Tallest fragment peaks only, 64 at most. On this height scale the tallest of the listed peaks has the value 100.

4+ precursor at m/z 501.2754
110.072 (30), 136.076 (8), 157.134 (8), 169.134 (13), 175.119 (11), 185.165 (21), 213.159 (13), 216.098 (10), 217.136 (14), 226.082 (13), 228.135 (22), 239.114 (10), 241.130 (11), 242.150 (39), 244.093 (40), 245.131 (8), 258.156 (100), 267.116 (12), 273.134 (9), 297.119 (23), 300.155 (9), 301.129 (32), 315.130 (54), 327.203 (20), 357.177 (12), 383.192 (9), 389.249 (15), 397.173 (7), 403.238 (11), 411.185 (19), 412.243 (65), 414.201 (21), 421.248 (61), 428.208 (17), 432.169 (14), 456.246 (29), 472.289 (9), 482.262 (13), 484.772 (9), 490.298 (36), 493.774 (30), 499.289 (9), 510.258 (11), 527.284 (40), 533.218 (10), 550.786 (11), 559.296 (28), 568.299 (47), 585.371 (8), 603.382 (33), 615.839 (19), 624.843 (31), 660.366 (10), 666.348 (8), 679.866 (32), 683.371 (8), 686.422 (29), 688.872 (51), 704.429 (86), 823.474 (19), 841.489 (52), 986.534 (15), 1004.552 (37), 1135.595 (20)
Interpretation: VLNEAVGALMYHTITLTR (confidence 99%)
Precursor error: +0.4 ppm | Intensity explained: 91% | From protein: C-terminal-binding protein 1 (CTBP1, Q13363) | Residues whose order the peaks leave open: V1-L2, L16-T17
Fragment annotation:
110.072: H immonium
136.076: Y immonium
175.119: y1
185.165: a2
213.159: b2
216.098: NE-CO internal
217.136: LM-CO internal
226.082: NE-H2O internal
228.135: LN internal
239.114: HT internal
242.150: GAL internal
244.093: NE internal
245.131: LM internal
258.156: y2-H2O
273.134: YH-CO internal
297.119: NEA-H2O internal
300.155: EAV internal
301.129: YH internal
315.130: NEA internal
327.203: b3
357.177: LNE internal
389.249: y3
412.243: y7-H2O 2+
414.201: NEAV internal
421.248: y7 2+
432.169: MYH internal
456.246: b4
472.289: y4-H2O
490.298: y4
493.774: y8-H2O 2+
499.289: a5
510.258: b5-NH3
527.284: b5
533.218: MYHT internal
559.296: y15 3+
568.299: y9 2+
585.371: y5-H2O
603.382: y5
615.839: y10-H2O 2+
624.843: y10 2+
660.366: y11 2+
666.348: b7-NH3
679.866: y12-H2O 2+
683.371: b7
686.422: y6-H2O
688.872: y12 2+
704.429: y6
823.474: y7-H2O
841.489: y7
986.534: y8-H2O
1004.552: y8
1135.595: y9

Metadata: The sample material stems from Homo sapiens. The proteins had been digested by trypsin. Fragmentation method: HCD.